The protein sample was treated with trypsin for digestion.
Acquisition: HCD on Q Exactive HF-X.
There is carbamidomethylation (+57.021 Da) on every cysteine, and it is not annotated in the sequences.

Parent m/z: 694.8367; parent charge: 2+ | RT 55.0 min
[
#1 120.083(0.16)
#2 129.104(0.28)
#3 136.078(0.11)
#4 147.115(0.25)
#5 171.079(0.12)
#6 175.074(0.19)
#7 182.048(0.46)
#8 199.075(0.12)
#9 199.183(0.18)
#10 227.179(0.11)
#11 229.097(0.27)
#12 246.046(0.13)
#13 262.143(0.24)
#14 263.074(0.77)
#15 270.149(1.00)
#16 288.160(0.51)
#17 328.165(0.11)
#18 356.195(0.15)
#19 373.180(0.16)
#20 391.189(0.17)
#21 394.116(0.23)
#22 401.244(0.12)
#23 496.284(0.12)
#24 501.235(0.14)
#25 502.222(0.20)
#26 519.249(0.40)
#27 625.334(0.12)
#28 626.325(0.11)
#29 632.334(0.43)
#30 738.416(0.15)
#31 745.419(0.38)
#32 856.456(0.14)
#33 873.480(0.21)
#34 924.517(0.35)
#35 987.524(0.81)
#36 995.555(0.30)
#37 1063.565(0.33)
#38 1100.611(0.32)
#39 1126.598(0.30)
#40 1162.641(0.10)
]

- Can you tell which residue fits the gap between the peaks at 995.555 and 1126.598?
  Taking the difference yields 131.043, in agreement with methionine (M), residue mass 131.040.

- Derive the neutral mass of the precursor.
  The expression (m/z − 1.00728) × 2 evaluates to 1387.659 Da.

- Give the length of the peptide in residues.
  12 residues in total.

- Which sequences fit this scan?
  DM[Oxidation]MASVLETTFK
Confidence: very strong, 99%

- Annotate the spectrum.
  120.083 F immonium; 129.104 y(1)-H2O; 147.115 y(1); 199.075 b(2)-CH4SO; 263.074 b(2); 394.116 b(3); 496.284 y(4); 625.334 y(5); 738.416 y(6); 924.517 y(8); 995.555 y(9); 1126.598 y(10)
Further peaks fit a co-eluting peptide: SSLLNQLIQEDK/2 at m/z 694.38, with 175.074 b(2); 262.143 y(2); 288.160 b(3); 391.189 y(3); 401.244 b(4); 519.249 y(4); 632.334 y(5); 745.419 y(6); 873.480 y(7); 987.524 y(8); 1100.611 y(9)